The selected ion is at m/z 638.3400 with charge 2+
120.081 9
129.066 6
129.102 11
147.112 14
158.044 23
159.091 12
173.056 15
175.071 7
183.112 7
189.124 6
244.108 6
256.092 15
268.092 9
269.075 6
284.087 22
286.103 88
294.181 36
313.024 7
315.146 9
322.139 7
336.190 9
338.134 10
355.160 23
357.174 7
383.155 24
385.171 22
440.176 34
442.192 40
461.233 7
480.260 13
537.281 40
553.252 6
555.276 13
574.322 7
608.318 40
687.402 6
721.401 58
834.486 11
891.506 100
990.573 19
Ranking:
1. (+42.01)-DQVGILAGWFK	almost certain, 99%
Modifications: acetylation on the N-terminus; Chemical formula: C61H90N14O16; Explained intensity: 74%; Backbone bonds with an ion: 10 of 10; Source protein: Protein Smaug homolog 2 (SAMD4B, Q5PRF9); Organism: Homo sapiens; Neutral mass: 1274.665 Da
Interpreted peaks:
ion	m/z
y1	147.112
y2	294.181
y3	480.260
y4	537.281
y5	608.318
y6	721.401
y7	834.486
y8	891.506
y9	990.573
b1	158.044
b2	286.103
b3	385.171
b4	442.192
b5	555.276
y1-H2O	129.102
b2-H2O	268.092
b2-NH3	269.075
a3	357.174
internal-AG	129.066
internal-GW	244.108
internal-AGW	315.146
immonium F	120.081
immonium W	159.091

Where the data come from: Organism(s): Homo sapiens. The peptides come from proteins digested with trypsin. The experiment used HCD for fragmentation.